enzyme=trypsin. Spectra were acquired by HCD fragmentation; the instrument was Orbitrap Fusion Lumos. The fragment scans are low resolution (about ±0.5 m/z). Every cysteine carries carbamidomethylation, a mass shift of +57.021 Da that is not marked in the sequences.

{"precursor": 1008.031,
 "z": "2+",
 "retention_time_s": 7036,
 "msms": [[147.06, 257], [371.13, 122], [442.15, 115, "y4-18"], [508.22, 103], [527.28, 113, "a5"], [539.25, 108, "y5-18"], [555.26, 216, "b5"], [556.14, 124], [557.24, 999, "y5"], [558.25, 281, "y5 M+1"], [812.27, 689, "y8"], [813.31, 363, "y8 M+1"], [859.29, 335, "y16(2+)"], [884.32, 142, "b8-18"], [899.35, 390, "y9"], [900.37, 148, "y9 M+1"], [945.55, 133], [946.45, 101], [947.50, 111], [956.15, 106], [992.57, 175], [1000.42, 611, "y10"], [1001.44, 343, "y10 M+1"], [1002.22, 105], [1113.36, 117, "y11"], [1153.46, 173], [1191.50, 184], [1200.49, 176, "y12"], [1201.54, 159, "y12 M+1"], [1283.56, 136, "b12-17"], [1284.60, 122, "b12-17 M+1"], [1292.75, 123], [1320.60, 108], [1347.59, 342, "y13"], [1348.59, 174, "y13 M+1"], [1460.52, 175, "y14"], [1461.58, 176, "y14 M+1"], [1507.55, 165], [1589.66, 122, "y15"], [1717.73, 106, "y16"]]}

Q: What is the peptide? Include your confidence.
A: LAIQEIM(ox)SLTSPSAPPTSR
Estimated confidence: high
Competing matches: -

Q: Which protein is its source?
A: Liprin-alpha 1 (Ppfia1, B8QI33), residues 970 to 988.

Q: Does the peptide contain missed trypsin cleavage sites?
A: None present.